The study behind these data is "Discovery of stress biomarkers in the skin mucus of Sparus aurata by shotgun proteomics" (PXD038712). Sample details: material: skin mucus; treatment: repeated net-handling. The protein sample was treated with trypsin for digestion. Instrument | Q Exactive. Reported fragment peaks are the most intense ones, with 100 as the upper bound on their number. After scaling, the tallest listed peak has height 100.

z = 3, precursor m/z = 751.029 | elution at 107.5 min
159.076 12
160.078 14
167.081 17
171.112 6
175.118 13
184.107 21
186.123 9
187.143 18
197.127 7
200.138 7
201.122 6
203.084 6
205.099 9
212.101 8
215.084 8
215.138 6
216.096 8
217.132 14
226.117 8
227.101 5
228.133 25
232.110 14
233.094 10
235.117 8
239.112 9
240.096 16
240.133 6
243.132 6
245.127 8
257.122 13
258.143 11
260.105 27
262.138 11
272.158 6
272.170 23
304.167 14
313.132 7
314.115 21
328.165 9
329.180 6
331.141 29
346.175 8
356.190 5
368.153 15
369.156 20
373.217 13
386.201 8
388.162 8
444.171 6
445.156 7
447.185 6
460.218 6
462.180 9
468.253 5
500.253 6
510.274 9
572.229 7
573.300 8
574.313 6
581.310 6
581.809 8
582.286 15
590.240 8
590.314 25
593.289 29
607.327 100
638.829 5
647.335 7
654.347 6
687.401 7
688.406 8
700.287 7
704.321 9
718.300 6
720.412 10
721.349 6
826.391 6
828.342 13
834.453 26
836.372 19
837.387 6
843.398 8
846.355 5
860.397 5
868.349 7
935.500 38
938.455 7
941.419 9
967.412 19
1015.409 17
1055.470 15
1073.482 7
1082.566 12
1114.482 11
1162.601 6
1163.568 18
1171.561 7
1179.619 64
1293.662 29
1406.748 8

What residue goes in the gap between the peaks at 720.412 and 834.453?
It works out to 114.041, which fits asparagine (N) (residue mass 114.043).

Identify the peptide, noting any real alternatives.
  [Gln->pyro-Glu]-QMAM[Oxidation]QQQINPFTNLPHTPR | highly likely, 95%

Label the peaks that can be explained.
175.118 is y1 | 215.084 is a2 | 272.170 is y2 | 304.167 is y5^2 | 314.115 is b3 | 328.165 is internal PFT-H2O | 329.180 is internal TNL | 346.175 is internal PFT | 356.190 is y3-NH3 | 373.217 is y3 | 460.218 is internal NPFT | 468.253 is y8^2 | 510.274 is y4 | 573.300 is internal PFTNL | 581.310 is y10-H2O^2 | 581.809 is y10-H2O^2+i | 590.314 is y10^2 | 607.327 is y5 | 647.335 is y11^2 | 720.412 is y6 | 834.453 is y7 | 935.500 is y8 | 1082.566 is y9 | 1162.601 is y10-NH3 | 1179.619 is y10 | 1293.662 is y11 | 1406.748 is y12

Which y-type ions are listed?
y1, y2, y3, y4, y5, y6, y7, y8, y9, y10, y11 and y12.

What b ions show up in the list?
b3.